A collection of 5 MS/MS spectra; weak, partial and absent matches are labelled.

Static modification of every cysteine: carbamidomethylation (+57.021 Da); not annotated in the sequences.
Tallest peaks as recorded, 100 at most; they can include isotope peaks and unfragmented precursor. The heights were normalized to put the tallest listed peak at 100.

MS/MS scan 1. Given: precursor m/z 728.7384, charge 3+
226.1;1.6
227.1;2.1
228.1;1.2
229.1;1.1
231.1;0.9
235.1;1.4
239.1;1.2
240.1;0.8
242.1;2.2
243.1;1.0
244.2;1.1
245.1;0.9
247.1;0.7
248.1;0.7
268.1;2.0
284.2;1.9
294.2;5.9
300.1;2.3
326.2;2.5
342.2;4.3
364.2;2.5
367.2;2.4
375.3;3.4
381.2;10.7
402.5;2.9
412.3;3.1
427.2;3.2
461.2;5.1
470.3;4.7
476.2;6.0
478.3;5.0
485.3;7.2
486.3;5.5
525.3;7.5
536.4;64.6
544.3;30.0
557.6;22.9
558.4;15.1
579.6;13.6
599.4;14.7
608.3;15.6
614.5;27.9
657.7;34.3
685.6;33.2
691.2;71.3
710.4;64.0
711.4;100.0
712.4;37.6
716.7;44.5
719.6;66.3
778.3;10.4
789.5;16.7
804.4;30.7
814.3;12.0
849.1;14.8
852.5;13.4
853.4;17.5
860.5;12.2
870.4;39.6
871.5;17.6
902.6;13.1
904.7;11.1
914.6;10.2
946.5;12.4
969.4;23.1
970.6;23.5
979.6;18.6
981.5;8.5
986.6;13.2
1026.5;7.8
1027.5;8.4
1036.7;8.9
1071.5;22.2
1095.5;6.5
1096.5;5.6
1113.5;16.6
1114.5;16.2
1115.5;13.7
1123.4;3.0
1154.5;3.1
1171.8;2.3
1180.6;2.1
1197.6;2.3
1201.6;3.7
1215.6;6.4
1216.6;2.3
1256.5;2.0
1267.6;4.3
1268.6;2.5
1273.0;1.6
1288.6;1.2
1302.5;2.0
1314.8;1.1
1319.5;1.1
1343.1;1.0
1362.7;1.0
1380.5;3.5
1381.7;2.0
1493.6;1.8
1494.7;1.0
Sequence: LLNETLGEVGSPGLLFYSLR[+6.0201]
Probability: 99%
Theoretical neutral mass: 2183.1933 Da
Mass error: +0.0 ppm
Peak labels: 227.1 [b2]; 294.2 [y2]; 364.2 [y3-NH3]; 381.2 [y3]; 470.3 [b4]; 536.4 [y9++]; 544.3 [y4]; 557.6 [b11++]; 579.6 [y10++]; 599.4 [y11-H2O++]; 608.3 [y11++]; 657.7 [y12++]; 691.2 [y5 or b14++]; 804.4 [y6]; 849.1 [y16-H2O++]; 870.4 [b8]; 871.5 [b8 M+1]; 902.6 [b17++]; 946.5 [b18++]; 969.4 [b9]; 970.6 [y18-H2O++]; 979.6 [y18++]; 1026.5 [b10]; 1027.5 [y19-NH3++ or y19-H2O++]; 1071.5 [y9]; 1095.5 [b11-H2O]; 1113.5 [b11]; 1197.6 [y11-H2O]; 1215.6 [y11]; 1216.6 [y11 M+1]; 1267.6 [b13]; 1268.6 [b13 M+1]; 1314.8 [y12]; 1380.5 [b14]; 1381.7 [b14 M+1]

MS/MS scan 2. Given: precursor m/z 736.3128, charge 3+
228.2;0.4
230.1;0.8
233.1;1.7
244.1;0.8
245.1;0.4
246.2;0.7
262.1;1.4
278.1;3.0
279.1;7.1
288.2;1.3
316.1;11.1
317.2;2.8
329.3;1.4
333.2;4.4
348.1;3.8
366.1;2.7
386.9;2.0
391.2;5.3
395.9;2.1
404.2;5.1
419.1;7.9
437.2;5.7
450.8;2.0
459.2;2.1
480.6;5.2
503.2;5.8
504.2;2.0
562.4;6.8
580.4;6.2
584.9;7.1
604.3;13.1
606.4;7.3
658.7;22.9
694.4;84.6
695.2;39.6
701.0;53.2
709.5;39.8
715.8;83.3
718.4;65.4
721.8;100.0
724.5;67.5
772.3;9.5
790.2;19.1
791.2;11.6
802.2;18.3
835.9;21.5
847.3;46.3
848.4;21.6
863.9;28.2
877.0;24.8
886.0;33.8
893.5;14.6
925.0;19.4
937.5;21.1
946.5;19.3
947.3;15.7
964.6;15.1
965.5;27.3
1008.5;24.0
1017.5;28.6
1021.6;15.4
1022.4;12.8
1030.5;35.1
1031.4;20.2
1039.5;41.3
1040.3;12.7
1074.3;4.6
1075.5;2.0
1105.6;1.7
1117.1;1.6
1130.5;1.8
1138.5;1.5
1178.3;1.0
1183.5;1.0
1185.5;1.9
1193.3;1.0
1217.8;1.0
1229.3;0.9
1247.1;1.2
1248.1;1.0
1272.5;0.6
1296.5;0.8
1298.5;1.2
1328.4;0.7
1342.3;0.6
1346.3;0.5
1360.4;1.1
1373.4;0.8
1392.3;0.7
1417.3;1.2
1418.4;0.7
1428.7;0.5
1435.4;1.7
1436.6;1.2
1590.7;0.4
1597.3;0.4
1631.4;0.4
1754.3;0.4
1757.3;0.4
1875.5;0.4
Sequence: not identified

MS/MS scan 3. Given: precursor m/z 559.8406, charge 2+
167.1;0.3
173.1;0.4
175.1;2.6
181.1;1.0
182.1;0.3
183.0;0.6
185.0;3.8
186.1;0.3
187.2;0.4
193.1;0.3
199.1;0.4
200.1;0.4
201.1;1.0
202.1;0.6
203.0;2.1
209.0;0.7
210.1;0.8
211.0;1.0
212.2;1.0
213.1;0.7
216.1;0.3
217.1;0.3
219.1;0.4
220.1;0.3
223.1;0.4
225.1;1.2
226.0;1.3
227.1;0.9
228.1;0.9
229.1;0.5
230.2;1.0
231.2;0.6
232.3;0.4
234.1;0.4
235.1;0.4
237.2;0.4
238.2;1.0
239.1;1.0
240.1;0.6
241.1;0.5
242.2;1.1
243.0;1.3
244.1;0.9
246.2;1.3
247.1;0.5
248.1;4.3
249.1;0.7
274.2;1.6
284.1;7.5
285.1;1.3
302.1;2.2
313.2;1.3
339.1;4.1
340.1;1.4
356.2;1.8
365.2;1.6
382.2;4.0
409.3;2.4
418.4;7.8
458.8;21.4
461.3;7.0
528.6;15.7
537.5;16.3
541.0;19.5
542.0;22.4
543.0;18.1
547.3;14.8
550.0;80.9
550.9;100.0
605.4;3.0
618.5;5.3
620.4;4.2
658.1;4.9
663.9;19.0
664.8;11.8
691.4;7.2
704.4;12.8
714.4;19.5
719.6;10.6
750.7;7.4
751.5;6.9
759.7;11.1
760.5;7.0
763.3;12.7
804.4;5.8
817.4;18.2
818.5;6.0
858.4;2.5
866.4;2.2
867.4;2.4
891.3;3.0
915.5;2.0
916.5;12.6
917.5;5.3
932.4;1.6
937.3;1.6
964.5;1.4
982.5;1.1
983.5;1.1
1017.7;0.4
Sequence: TTVIQDGIK[+8.0142]K[+8.0142]
Probability: 99%
Theoretical neutral mass: 1117.6678 Da
Mass error: -1.0 ppm
Peak labels: 175.1 [a2]; 185.0 [b2-H2O]; 203.0 [b2]; 284.1 [b3-H2O]; 302.1 [b3]; 409.3 [y7++]; 458.8 [y8++]; 461.3 [y4]; 550.9 [precursor-H2O++]; 704.4 [y6]; 817.4 [y7]; 818.5 [y7 M+1]; 916.5 [y8]; 917.5 [y8 M+1]

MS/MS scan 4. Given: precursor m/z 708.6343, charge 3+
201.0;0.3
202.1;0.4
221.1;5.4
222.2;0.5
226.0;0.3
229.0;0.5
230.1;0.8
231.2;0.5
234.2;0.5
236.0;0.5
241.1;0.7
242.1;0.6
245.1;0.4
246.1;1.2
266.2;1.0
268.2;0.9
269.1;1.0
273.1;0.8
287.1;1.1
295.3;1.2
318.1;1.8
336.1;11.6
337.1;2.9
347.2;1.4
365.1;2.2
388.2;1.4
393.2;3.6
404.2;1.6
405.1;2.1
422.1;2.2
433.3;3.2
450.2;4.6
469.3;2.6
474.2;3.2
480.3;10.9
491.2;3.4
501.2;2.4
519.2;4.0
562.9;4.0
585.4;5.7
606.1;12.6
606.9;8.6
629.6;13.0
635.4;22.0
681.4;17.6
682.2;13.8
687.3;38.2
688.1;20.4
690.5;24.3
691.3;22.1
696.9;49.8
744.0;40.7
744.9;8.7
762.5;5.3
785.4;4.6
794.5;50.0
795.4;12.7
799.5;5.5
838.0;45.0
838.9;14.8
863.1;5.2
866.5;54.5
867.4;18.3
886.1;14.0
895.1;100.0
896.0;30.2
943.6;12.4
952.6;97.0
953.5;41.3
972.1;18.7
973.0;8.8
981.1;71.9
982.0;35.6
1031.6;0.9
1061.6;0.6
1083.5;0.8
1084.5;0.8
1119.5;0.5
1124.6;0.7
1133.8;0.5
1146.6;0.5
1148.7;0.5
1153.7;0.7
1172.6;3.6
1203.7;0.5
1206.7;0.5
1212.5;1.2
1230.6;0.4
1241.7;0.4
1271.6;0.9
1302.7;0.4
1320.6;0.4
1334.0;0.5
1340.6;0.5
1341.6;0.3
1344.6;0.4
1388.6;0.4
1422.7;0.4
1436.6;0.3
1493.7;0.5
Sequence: YGDGGSTFQSTTGHCVHM[+15.9949]R[+10.0083]
Probability: 90%
Alternative assignments: YGDGGSTFQSTTGHCVH[+15.9949]MR[+10.0083] (confidence 5%)
Localization is not certain.
Theoretical neutral mass: 2122.8824 Da
Mass error: -0.6 ppm
Peak labels, assuming the first: 221.1 [b2]; 336.1 [b3]; 393.2 [b4]; 422.1 [a5]; 433.3 [y6++]; 450.2 [b5]; 469.3 [y3]; 519.2 [b6-H2O]; 562.9 [y9++]; 606.1 [y10++]; 635.4 [y17+++]; 744.0 [y12++]; 794.5 [y13++]; 838.0 [y14++]; 866.5 [y15++]; 886.1 [y16-H2O++]; 895.1 [y16++]; 943.6 [y17-H2O++]; 952.6 [y17++]; 972.1 [y18-H2O++]; 981.1 [y18++]

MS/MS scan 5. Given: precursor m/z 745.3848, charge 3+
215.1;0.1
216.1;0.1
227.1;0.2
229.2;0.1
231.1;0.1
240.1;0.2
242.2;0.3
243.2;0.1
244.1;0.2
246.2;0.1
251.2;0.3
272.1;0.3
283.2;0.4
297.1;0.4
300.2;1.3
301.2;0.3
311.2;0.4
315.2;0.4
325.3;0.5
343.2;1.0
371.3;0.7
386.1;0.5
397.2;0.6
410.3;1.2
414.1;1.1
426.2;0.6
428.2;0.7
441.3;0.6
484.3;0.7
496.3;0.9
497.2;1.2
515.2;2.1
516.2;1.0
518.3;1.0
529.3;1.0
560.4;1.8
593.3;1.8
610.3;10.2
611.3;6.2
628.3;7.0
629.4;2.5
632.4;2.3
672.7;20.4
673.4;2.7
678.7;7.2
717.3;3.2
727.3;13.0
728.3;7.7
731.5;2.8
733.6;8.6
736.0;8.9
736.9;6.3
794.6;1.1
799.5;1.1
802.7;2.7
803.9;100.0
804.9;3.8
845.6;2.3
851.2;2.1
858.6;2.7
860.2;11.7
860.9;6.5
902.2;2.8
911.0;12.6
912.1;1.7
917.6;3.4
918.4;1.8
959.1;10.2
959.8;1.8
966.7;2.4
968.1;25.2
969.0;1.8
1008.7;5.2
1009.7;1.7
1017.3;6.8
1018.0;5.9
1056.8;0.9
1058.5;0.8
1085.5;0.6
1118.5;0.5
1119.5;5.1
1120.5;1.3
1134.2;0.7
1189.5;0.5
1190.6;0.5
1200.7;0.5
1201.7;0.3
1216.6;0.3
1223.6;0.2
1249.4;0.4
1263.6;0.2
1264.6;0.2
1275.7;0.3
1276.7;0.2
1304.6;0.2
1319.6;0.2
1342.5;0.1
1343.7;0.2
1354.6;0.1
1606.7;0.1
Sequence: AEVNTIPGFDGVVK[+8.0142]DAEEAVR[+10.0083]
Probability: 90%
Theoretical neutral mass: 2233.1345 Da
Mass error: -0.9 ppm
Peak labels: 515.2 [b5]; 516.2 [b5 M+1]; 610.3 [b6-H2O]; 628.3 [b6]; 629.4 [b6 M+1]; 672.7 [y19-H2O+++]; 678.7 [y19+++]; 727.3 [y13++]; 803.9 [y15++]; 860.2 [y16++]; 902.2 [y17-H2O++]; 911.0 [y17++]; 917.6 [y8-H2O]; 918.4 [y8-H2O M+1]; 959.1 [y18-H2O++]; 968.1 [y18++]; 1008.7 [y19-H2O++]; 1018.0 [y19++]

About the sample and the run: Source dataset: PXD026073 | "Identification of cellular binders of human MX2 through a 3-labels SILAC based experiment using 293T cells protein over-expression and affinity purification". The analysed material came from Homo sapiens. The protease used was trypsin. The mass spectrometer was LTQ Orbitrap Velos. Low-resolution MS/MS; allow 0.5 m/z on fragment masses.